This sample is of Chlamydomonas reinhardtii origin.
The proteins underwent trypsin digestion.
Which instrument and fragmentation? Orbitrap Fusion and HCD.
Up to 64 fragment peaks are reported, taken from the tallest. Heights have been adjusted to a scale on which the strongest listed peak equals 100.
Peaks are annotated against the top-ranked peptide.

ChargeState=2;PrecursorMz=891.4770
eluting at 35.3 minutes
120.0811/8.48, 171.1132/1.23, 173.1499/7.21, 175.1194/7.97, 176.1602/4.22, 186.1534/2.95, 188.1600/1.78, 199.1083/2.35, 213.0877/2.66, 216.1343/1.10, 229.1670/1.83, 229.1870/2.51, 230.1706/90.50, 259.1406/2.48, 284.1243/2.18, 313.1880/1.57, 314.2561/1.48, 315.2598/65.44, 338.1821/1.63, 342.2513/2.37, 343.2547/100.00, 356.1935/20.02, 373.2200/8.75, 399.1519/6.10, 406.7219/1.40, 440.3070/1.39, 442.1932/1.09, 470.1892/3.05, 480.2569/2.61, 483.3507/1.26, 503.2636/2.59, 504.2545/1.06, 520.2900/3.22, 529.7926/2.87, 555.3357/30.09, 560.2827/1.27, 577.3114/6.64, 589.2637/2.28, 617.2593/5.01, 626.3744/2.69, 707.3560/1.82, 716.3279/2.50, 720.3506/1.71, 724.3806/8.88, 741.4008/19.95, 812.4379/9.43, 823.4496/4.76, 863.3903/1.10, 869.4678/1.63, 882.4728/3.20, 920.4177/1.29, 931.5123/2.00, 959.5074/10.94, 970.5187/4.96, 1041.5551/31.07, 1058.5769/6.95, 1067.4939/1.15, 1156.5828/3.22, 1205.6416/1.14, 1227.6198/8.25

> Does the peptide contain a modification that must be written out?
Yes, a TMT 6/10/11-plex tag on the N-terminus.

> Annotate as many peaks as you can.
- y1, 175.12
- y3, 373.22
- y4, 520.29
- y5, 577.31
- y6, 724.38
- y7, 823.45
- y8, 970.52
- y9, 1041.56
- y10, 1156.58
- y11, 1227.62
- y13^2, 720.35
- b1, 343.25
- b2, 440.31
- b3, 555.34
- b4, 626.37
- b5, 741.40
- b6, 812.44
- b7, 959.51
- b8, 1058.58
- b9, 1205.64
- y2-17, 259.14
- y3-17, 356.19
- y4-17, 503.26
- y5-17, 560.28
- y6-17, 707.36
- a1, 315.26
- a7, 931.51
- precursor-18^2, 882.47
- int. PT-28, 171.11
- int. PT, 199.11
- int. PD, 213.09
- int. PDA, 284.12
- int. PDAD, 399.15
- int. PDADA, 470.19
- int. PDADAF, 617.26
- immonium F, 120.08
- whole tag, 230.17

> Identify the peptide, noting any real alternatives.
[TMT6plex]-LPDADAFVFGFPTR
Assignment confidence: 99%
Other contenders: none close